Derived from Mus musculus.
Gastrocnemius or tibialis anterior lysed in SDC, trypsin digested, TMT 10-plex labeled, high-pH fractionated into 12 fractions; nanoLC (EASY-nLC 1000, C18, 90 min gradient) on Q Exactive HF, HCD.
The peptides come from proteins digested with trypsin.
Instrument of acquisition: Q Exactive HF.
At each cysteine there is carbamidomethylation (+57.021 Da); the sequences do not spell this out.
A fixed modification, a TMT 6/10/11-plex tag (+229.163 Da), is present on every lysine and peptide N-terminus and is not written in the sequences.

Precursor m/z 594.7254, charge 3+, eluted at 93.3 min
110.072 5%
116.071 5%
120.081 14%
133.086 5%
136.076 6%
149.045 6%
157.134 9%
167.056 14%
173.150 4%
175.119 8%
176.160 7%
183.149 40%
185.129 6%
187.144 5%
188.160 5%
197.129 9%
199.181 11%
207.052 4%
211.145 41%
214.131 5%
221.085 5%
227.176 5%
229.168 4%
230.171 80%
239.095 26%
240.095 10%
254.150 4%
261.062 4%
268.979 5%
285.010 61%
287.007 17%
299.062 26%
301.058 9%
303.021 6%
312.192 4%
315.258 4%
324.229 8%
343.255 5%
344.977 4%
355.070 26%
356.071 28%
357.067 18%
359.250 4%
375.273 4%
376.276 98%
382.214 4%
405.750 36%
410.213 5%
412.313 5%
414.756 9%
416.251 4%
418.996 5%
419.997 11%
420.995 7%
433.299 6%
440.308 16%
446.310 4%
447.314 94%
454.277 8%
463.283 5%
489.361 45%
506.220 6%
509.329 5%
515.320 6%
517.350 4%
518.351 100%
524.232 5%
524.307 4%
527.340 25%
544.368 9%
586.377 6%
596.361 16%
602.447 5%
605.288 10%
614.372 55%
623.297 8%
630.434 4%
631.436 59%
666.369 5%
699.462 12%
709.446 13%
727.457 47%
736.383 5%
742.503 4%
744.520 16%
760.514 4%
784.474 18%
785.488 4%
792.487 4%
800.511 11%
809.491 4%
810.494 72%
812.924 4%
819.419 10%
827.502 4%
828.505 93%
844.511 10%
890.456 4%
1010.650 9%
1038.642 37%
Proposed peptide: PLSSLTPLILAAK (tentative); or PLSSLTPLIIAAK (tentative)
Precursor neutral mass: 1781.154 Da
Fragment annotation (best match): 518.35 is y3 | 376.28 is y1 | 447.31 is y2 | 828.51 is b6 | 230.17 is cleaved tag | 810.49 is b6-H2O | 631.44 is y4 | 614.37 is b4 | 727.46 is b5 | 211.15 is int. PL | 183.15 is int. PL-CO | 1038.64 is b8 | 527.34 is b3 | 440.31 is b2 | 744.52 is y5 | 596.36 is b4-H2O | 709.45 is b5-H2O | 699.46 is a5 | 199.18 is int. LI-CO | 800.51 is a6 | 1010.65 is a8 | 157.13 is int. LA-CO | 324.23 is int. PLI | 586.38 is a4 | 185.13 is int. LA | 509.33 is b3-H2O | 412.31 is a2 | 227.18 is int. LI | 359.25 is y1-NH3 | 312.19 is int. LTP